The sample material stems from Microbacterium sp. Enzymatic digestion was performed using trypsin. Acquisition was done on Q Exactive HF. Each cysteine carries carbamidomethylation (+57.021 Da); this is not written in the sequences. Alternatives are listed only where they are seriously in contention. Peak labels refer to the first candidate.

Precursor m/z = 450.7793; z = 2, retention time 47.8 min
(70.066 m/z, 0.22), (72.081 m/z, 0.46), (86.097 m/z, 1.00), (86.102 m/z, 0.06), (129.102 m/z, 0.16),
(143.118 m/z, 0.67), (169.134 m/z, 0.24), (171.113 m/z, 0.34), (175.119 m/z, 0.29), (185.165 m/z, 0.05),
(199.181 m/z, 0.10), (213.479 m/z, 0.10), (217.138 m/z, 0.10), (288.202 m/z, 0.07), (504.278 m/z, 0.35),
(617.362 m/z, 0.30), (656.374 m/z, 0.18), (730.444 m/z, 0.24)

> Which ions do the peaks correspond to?
175.119 y_1+; 288.202 y_2+; 504.278 y_4+; 617.362 y_5+; 730.444 y_6+; 171.113 b_2+; 143.118 a_2+; 72.081 V immonium; 86.097 L/I immonium

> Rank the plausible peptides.
AVLISELR
Reliability: confident, 99%
Could also be: none close

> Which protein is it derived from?
ABC transporter permease (NS220_08015, A0A147EXJ8, Microbacterium testaceum), residues 118 to 125 (shared; other genes: 3).

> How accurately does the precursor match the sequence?
m/z (calc) = 450.7793; error = 0.0 ppm.